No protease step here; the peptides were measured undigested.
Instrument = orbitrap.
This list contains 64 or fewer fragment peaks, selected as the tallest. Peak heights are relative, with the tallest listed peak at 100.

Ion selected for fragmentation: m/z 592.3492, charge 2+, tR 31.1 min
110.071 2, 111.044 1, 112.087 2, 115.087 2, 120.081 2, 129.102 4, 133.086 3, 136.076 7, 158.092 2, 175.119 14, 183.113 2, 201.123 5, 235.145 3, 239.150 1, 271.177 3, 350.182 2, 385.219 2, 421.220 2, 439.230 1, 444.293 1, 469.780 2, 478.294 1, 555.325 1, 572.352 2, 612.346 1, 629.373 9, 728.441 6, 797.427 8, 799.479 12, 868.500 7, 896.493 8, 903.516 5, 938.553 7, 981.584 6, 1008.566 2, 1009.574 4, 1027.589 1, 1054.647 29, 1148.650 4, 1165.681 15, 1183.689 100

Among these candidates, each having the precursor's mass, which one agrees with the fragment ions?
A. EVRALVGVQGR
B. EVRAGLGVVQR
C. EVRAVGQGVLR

C, peptide EVRAVGQGVLR.

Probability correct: 99%
Identified fragments:
112.087  imm(R-NH3)
158.092  y1-NH3
175.119  y1
201.123  a2
271.177  y2-NH3
385.219  b3
439.230  b4-NH3
444.293  y4
469.780  y9-NH3++
478.294  y9++
555.325  b5
572.352  y5
612.346  b6
629.373  y6
728.441  y7
797.427  b8
799.479  y8
868.500  a9
896.493  b9
938.553  y9-NH3
981.584  a10
1009.574  b10
1054.647  y10
1183.689  precursor